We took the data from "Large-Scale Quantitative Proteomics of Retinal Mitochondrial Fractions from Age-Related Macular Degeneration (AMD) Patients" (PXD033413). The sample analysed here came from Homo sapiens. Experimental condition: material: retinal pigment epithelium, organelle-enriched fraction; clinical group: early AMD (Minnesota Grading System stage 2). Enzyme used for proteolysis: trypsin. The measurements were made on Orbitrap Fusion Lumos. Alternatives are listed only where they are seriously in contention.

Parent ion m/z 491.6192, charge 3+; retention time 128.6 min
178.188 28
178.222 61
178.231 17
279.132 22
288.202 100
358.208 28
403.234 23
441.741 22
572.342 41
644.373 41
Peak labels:
* 288.202 = y2 +LR
* 403.234 = y3 +D
* 644.373 = y5 +QI
* 572.342 = b5
Peptide: TPFLLVGTQIDLR
Confidence: fairly confident
PTMs: none
Monoisotopic mass: 1471.8399 Da
Precursor mass error: -2.8 ppm
Matched intensity: 54%
Bond coverage: 4 of 12
Protein match: Cell division control protein 42 homolog (CDC42, P60953)
Protein positions: 108-120
Residues the ladder does not order: T1-L5, V6-T8, Q9-I10, L12-R13